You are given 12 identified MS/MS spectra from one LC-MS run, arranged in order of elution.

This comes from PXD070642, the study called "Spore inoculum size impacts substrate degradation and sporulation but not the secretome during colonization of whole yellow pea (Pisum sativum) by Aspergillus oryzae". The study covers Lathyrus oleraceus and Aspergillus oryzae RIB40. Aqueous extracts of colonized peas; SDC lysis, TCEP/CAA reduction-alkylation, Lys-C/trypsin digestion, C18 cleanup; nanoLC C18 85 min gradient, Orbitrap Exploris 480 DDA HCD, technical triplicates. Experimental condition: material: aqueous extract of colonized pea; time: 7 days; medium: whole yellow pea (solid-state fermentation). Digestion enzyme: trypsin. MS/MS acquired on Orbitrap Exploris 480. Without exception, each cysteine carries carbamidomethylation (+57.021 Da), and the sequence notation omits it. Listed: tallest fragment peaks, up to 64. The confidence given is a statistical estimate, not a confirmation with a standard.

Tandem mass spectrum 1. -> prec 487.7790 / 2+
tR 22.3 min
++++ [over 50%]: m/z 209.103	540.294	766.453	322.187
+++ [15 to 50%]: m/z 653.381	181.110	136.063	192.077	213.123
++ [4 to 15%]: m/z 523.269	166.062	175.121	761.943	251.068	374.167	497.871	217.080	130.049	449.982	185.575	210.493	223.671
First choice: AHILPPNGR
Confidence in the match: 99%
Calculated mass: 973.5457 Da; Precursor neutral mass: 973.543 Da
Peak identities: 175.121 -> y1; 540.294 -> y5; 653.381 -> y6; 766.453 -> y7; 209.103 -> b2; 322.187 -> b3; 523.269 -> y5-NH3; 181.110 -> a2

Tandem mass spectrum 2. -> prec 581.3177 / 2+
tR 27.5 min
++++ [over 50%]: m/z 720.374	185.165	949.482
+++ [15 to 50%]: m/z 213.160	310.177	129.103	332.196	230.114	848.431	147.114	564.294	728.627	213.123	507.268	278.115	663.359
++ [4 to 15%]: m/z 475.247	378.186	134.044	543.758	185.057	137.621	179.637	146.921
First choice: LVTQGGVCTVK
Confidence in the match: 99%
Calculated mass: 1160.6223 Da; Precursor neutral mass: 1160.621 Da
Peak identities: 147.114 -> y1; 507.268 -> y4; 663.359 -> y6; 720.374 -> y7; 848.431 -> y8; 949.482 -> y9; 475.247 -> y9^2; 213.160 -> b2; 129.103 -> y1-H2O; 185.165 -> a2; 230.114 -> TQ internal

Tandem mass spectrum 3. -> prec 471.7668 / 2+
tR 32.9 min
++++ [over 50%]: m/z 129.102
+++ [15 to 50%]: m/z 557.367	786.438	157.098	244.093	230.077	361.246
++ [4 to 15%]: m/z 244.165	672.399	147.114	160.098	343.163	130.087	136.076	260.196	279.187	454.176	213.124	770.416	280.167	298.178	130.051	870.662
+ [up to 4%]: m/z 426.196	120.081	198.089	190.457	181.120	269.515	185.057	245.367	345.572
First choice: GVNDPVTIK
Confidence in the match: 99%
Calculated mass: 941.5182 Da; Precursor neutral mass: 941.519 Da
Peak identities: 147.114 -> y1; 260.196 -> y2; 361.246 -> y3; 557.367 -> y5; 279.187 -> y5^2; 672.399 -> y6; 786.438 -> y7; 157.098 -> b2; 130.087 -> y1-NH3; 129.102 -> a2; 230.077 -> ND internal; 280.167 -> PVT-H2O internal; 298.178 -> PVT internal

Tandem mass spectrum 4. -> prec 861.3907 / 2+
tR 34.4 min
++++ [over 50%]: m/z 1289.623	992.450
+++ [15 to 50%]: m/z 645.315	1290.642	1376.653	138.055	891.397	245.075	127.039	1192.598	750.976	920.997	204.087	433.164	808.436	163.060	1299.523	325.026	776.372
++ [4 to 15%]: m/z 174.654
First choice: GSSNSPSITDCQEAIR
Confidence in the match: 90%
Calculated mass: 1720.7686 Da; Precursor neutral mass: 1720.767 Da
Peak identities: 776.372 -> y6; 891.397 -> y7; 992.450 -> y8; 1289.623 -> y11; 645.315 -> y11^2; 1376.653 -> y12; 433.164 -> b5

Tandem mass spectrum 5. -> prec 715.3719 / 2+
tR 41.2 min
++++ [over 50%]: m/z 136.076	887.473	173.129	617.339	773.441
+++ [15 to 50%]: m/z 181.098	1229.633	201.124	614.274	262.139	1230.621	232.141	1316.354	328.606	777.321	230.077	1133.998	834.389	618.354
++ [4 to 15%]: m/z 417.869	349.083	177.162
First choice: TVDNLNGVTNAVGR
Confidence in the match: 90%
Calculated mass: 1428.7321 Da; Precursor neutral mass: 1428.729 Da
Peak identities: 232.141 -> y2; 617.339 -> y6; 887.473 -> y9; 1229.633 -> y12; 201.124 -> b2; 173.129 -> a2; 230.077 -> DN internal

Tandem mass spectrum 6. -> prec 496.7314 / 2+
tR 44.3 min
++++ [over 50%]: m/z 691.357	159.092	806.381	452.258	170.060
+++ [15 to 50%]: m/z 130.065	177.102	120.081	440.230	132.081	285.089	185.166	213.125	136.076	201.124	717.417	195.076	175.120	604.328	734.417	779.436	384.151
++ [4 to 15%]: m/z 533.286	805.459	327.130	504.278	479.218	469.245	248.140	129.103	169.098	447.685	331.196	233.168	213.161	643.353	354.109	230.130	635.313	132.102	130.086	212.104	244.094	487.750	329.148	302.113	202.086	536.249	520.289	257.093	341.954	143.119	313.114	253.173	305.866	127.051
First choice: WDSANLMR
Confidence in the match: 99%
Calculated mass: 991.4546 Da; Precursor neutral mass: 991.448 Da
Peak identities: 175.120 -> y1; 533.286 -> y4; 604.328 -> y5; 691.357 -> y6; 806.381 -> y7; 302.113 -> b2; 159.092 -> imm(W)

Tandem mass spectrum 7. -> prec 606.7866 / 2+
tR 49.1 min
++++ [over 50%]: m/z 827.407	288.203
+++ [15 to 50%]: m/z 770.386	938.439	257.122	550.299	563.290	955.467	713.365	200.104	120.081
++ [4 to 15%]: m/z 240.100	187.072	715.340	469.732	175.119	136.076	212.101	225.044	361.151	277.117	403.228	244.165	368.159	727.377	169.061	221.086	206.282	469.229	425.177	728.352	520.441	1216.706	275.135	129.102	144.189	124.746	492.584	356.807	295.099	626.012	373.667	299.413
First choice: EGAQGGYFDLR
Confidence in the match: 99%
Calculated mass: 1211.5571 Da; Precursor neutral mass: 1211.559 Da
Peak identities: 175.119 -> y1; 288.203 -> y2; 403.228 -> y3; 550.299 -> y4; 713.365 -> y5; 770.386 -> y6; 827.407 -> y7; 955.467 -> y8; 187.072 -> b2; 938.439 -> y8-NH3; 469.229 -> y8-H2O^2; 169.061 -> b2-H2O; 240.100 -> b3-H2O; 368.159 -> b4-H2O; 425.177 -> b5-H2O; 200.104 -> AQ internal; 120.081 -> imm(F); 136.076 -> imm(Y)

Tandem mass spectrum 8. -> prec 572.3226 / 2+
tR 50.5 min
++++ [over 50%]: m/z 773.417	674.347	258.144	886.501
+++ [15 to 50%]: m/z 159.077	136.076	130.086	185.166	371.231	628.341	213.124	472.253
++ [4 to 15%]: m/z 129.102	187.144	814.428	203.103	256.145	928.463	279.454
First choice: TGVIVGDDVLR
Confidence in the match: 90%
Calculated mass: 1142.6295 Da; Precursor neutral mass: 1142.631 Da
Peak identities: 674.347 -> y6; 773.417 -> y7; 886.501 -> y8; 159.077 -> b2; 258.144 -> b3; 371.231 -> b4

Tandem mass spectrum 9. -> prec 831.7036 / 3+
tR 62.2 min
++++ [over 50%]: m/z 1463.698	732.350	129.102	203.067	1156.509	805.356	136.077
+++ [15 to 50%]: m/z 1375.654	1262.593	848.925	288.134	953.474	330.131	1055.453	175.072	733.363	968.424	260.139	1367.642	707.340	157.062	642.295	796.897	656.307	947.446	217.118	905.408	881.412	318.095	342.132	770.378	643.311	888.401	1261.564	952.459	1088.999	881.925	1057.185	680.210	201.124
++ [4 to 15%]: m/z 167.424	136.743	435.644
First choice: SDDGPEDWKPPLTSYYCTYAK
Confidence in the match: 90%
Calculated mass: 2492.0842 Da; Precursor neutral mass: 2492.089 Da
Peak identities: 642.295 -> y5; 805.356 -> y6; 968.424 -> y7; 1055.453 -> y8; 1156.509 -> y9; 1463.698 -> y12; 732.350 -> y12^2; 203.067 -> b2; 318.095 -> b3; 129.102 -> y1-H2O; 201.124 -> y2-NH3; 175.072 -> a2; 342.132 -> PED internal; 656.307 -> PEDWK internal; 136.077 -> imm(Y)

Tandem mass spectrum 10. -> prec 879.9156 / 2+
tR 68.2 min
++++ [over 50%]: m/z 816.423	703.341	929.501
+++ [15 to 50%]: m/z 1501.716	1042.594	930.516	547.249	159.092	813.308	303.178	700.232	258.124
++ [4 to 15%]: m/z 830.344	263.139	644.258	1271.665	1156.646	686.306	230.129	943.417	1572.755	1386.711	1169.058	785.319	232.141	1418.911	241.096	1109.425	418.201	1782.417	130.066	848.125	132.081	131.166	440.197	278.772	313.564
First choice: WADDDNLIIGVEDAGR
Confidence in the match: 99%
Calculated mass: 1757.8220 Da; Precursor neutral mass: 1757.817 Da
Peak identities: 232.141 -> y2; 303.178 -> y3; 418.201 -> y4; 547.249 -> y5; 703.341 -> y7; 816.423 -> y8; 929.501 -> y9; 1042.594 -> y10; 1156.646 -> y11; 1271.665 -> y12; 1501.716 -> y14; 1572.755 -> y15; 258.124 -> b2; 830.344 -> b7; 943.417 -> b8; 686.306 -> y7-NH3; 700.232 -> b6-NH3; 813.308 -> b7-NH3; 230.129 -> a2; 159.092 -> imm(W)

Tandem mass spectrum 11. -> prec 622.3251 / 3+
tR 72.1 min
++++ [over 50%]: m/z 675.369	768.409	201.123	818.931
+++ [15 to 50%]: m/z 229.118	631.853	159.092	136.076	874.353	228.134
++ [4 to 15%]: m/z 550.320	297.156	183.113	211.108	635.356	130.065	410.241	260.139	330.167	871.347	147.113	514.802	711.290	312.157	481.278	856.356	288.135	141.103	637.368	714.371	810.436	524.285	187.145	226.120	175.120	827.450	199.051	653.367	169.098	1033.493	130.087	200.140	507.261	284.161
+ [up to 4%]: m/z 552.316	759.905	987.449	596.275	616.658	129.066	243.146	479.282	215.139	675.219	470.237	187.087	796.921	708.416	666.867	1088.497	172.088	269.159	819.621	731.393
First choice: DLTWSYAALLTANNRR
Confidence in the match: 99%
Calculated mass: 1863.9591 Da; Precursor neutral mass: 1863.953 Da
Peak identities: 175.120 -> y1; 731.393 -> y6; 479.282 -> y8^2; 514.802 -> y9^2; 550.320 -> y10^2; 631.853 -> y11^2; 675.369 -> y12^2; 768.409 -> y13^2; 818.931 -> y14^2; 229.118 -> b2; 330.167 -> b3; 714.371 -> y6-NH3; 827.450 -> y7-NH3; 211.108 -> b2-H2O; 312.157 -> b3-H2O; 201.123 -> a2; 616.658 -> parent-NH3^3; 187.145 -> LT-CO internal; 215.139 -> LT internal; 260.139 -> TW-CO internal; 288.135 -> TW internal; 136.076 -> imm(Y); 159.092 -> imm(W)

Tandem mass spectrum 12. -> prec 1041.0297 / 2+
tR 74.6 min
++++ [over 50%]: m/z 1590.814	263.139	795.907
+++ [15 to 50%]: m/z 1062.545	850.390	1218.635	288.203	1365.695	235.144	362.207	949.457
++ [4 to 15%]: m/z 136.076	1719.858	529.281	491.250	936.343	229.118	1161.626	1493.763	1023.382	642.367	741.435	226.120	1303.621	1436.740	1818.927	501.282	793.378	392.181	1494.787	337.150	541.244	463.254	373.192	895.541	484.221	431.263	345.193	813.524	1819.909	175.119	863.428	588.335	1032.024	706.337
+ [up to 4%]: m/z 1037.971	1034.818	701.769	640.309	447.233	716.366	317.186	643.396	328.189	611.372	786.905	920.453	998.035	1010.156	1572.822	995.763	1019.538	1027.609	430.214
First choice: YVVEPGAFGVLVGSSSEDIR
Confidence in the match: 99%
Calculated mass: 2080.0477 Da; Precursor neutral mass: 2080.045 Da
Peak identities: 175.119 -> y1; 288.203 -> y2; 706.337 -> y6; 850.390 -> y8; 949.457 -> y9; 1062.545 -> y10; 1218.635 -> y12; 1365.695 -> y13; 1436.740 -> y14; 1493.763 -> y15; 1590.814 -> y16; 795.907 -> y16^2; 1719.858 -> y17; 1818.927 -> y18; 263.139 -> b2; 362.207 -> b3; 491.250 -> b4; 716.366 -> b7; 863.428 -> b8; 920.453 -> b9; 786.905 -> y16-H2O^2; 235.144 -> a2; 463.254 -> a4; 1032.024 -> parent-H2O^2; 226.120 -> PGA internal; 229.118 -> VE internal; 328.189 -> VVE internal; 529.281 -> PGAFGV internal; 136.076 -> imm(Y)